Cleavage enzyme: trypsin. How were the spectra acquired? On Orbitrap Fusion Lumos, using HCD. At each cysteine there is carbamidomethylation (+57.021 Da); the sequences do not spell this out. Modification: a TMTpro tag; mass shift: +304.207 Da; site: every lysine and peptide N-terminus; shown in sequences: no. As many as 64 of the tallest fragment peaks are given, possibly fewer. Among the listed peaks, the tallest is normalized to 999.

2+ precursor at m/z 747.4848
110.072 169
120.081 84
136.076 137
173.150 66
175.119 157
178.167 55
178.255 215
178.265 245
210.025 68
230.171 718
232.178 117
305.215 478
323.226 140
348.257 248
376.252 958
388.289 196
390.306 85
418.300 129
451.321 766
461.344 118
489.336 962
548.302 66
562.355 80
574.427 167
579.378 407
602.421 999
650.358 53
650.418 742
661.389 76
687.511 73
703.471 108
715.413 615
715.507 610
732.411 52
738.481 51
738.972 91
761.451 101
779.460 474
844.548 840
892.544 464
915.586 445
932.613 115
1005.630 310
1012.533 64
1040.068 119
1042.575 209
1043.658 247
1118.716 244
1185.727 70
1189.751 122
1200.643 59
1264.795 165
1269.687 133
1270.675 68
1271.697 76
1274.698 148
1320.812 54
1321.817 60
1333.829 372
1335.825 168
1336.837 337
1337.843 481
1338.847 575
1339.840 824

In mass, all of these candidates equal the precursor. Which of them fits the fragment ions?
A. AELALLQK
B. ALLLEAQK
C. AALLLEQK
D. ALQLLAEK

B; ALLLEAQK.

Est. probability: 99%
Marked peaks: 451.321 is y1; 579.378 is y2; 650.418 is y3; 779.460 is y4; 892.544 is y5; 1005.630 is y6; 1118.716 is y7; 376.252 is b1; 489.336 is b2; 602.421 is b3; 715.507 is b4; 844.548 is b5; 915.586 is b6; 562.355 is y2-17; 761.451 is y4-18; 348.257 is a1; 461.344 is a2; 574.427 is a3; 687.511 is a4; 738.481 is parent-18^2; 738.972 is parent-17^2; 305.215 is intact tag